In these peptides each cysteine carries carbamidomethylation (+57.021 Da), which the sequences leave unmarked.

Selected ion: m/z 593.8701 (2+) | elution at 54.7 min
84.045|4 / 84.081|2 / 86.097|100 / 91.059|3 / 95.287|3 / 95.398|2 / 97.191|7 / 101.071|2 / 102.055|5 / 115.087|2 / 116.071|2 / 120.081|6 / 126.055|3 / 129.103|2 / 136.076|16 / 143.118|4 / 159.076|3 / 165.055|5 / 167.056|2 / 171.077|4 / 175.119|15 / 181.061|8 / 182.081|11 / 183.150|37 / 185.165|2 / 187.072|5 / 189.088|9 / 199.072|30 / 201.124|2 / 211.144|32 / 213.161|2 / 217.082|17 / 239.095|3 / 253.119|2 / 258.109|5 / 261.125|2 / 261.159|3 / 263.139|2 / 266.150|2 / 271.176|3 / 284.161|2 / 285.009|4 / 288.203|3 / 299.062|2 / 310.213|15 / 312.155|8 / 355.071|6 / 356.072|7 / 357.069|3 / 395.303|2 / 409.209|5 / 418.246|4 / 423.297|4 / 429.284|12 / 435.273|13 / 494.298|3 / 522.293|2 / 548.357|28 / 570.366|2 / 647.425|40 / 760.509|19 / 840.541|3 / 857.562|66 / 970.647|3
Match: ESLPLVIFLR
Certainty: 99%
Other contenders: none found
Precursor error: +11.4 ppm; Share of listed intensity explained: 79%; Cleavages seen: 8 of 9; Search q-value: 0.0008; Observed mass: 1185.726 Da
Annotation: imm. L/I at 86.10; y7 at 857.56; y5 at 647.43; int. LP-CO at 183.15; int. LP at 211.14; b2-H2O at 199.07; y4 at 548.36; y6 at 760.51; b2 at 217.08; y1 at 175.12; int. PLV at 310.21; y3 at 435.27; y7^2+ at 429.28; a2 at 189.09; b3-H2O at 312.16; imm. F at 120.08; b4-H2O at 409.21; a1 at 102.06; int. LPLV at 423.30; y3-NH3 at 418.25; imm. E-H2O at 84.05; y2-NH3 at 271.18; y2 at 288.20; int. IF at 261.16; y8 at 970.65; y7-NH3 at 840.54; int. LV-CO at 185.17; int. PLVIF at 570.37; int. SL at 201.12; int. LV at 213.16; b5-H2O at 522.29

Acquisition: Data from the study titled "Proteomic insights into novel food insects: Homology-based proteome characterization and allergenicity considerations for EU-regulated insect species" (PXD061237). Recorded for this sample: material: dried whole insect powder. Proteolysis was carried out with trypsin. What were the spectra measured on? Q Exactive HF.